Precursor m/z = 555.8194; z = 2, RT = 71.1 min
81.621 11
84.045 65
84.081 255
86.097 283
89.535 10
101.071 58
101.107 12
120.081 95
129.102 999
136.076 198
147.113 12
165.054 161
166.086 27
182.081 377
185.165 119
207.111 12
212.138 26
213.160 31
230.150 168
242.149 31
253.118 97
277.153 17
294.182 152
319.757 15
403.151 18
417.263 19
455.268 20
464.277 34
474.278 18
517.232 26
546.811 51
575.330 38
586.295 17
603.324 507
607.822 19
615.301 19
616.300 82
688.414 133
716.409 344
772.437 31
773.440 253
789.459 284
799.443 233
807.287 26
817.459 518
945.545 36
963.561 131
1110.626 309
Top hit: RFIGELTKF - secure, 99%
Modifications: none
Calculated mass: 1109.6233 Da
Mass error: +0.8 ppm
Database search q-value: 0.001
Protein: Regulator of nonsense transcripts 2 (UPF2, Q9HAU5)
Residues: 668-676
Protein's organism: Homo sapiens
Measured neutral mass: 1109.624 Da
Order not fixed by the main ion series: R1-I3
Ions assigned:
* 166.086 = y1
* 294.182 = y2
* 417.263 = b3
* 474.278 = b4
* 603.324 = b5
* 716.409 = b6
* 817.459 = b7
* 945.545 = b8
* 277.153 = y2-NH3
* 789.459 = y7-H2O
* 586.295 = b5-NH3
* 799.443 = b7-H2O
* 464.277 = b8-H2O++
* 575.330 = a5
* 688.414 = a6
* 546.811 = precursor-H2O++
* 1110.626 = precursor
* 212.138 = TK-H2O internal
* 230.150 = TK internal
* 84.045 = Imm-E-H2O
* 84.081 = Imm-K-NH3
* 86.097 = Imm-L/I
* 101.107 = Imm-K
* 120.081 = Imm-F

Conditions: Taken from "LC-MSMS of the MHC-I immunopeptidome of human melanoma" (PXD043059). This sample is of Homo sapiens origin. Recorded for this sample: extract: MHC class I immunoprecipitated peptides. The analysis was done without digesting the sample with a protease. Acquired on orbitrap.